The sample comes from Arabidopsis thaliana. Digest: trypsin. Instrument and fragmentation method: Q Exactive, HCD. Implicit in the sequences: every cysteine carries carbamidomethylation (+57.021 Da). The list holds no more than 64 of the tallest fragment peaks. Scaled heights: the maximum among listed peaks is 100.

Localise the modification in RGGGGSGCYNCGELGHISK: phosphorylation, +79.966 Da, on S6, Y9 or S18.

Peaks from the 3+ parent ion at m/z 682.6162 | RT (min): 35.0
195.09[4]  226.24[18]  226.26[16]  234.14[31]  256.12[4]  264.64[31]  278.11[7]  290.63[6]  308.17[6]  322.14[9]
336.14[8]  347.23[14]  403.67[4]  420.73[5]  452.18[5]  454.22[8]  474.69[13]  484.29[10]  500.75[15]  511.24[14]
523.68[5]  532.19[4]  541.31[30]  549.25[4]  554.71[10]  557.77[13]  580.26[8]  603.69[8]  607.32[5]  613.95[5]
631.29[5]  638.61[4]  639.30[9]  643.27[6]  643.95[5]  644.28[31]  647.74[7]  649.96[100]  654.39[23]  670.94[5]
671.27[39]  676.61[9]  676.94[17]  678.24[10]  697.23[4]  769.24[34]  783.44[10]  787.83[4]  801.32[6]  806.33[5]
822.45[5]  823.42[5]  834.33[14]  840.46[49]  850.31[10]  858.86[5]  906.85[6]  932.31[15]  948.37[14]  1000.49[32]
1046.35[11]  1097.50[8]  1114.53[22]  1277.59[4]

Ion(s) y11 2+ at 639.30, b8 at 769.24 and y11 at 1277.59: match for S6, no match for Y9. The ions b8 at 769.24, y8 at 840.46 and y9 at 1000.49 fit S6 and not S18. The modification resides on S6; written in full, RGGGGS[Phospho]GCYNCGELGHISK.

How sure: confident
Assigned peaks: 649.96 precursor-H3PO4 3+; 840.46 y8; 671.27 b8-H3PO4; 769.24 b8; 1000.49 y9; 234.14 y2; 541.31 y5; 654.39 y6; 1114.53 y10; 676.94 precursor-NH3 3+; 932.31 b9; 500.75 y9 2+; 948.37 b10-H3PO4; 834.33 b9-H3PO4; 511.24 b7-H3PO4; 347.23 y3; 474.69 b10-H3PO4 2+; 557.77 y10 2+; 1046.35 b10; 783.44 y7; 554.71 b11-H3PO4 2+; 850.31 b16 2+; 484.29 y4; 676.61 precursor-H2O 3+; 639.30 y11 2+; 336.14 b8-H3PO4 2+; 454.22 b6-H3PO4; 603.69 b11 2+; 1097.50 y10-NH3; 278.11 internal YN; 647.74 b13-H3PO4 2+; 906.85 b17 2+; 308.17 internal LGH; 801.32 b16-H3PO4 2+; 523.68 b10 2+; 420.73 y8 2+; 822.45 y8-H2O; 549.25 y10-NH3 2+; 256.12 b7-H3PO4 2+; 1277.59 y11; 195.09 internal GH